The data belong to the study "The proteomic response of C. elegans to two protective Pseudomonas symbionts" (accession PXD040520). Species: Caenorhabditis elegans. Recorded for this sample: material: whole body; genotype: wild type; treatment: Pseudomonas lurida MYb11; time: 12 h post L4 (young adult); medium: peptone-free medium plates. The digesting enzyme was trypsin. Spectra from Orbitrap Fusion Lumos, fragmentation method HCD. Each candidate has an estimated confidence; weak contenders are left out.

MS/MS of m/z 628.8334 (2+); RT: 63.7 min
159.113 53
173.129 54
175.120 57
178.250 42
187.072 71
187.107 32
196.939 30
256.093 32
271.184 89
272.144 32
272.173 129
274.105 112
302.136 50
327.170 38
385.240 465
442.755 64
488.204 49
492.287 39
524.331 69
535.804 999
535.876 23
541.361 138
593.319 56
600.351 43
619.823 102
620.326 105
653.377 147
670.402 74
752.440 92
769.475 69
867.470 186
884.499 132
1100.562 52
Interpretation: ADSVDVEIRPR 0.99
Mods: none
Chemical formula: C52H89N17O19
Calculated monoisotopic mass: 1255.6521 Da
Error: +0.1 ppm
Share of listed intensity explained: 86%
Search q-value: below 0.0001
Taxon: Caenorhabditis elegans
Ion assignments: y9++ 535.804, y6++ 385.240, y7-NH3+ 867.470, y5-NH3+ 653.377, y4+ 541.361, y7+ 884.499, y2+ 272.173, b3+ 274.105, prec-NH3++ 620.326, y6-NH3+ 752.440, y5+ 670.402, b2+ 187.072, y4-NH3+ 524.331, y6+ 769.475, y7++ 442.755, y1+ 175.120, y10++ 593.319, internal-SV-CO 159.113, internal-DSV 302.136, b5+ 488.204, y8++ 492.287, internal-SV 187.107, b3-H2O+ 256.093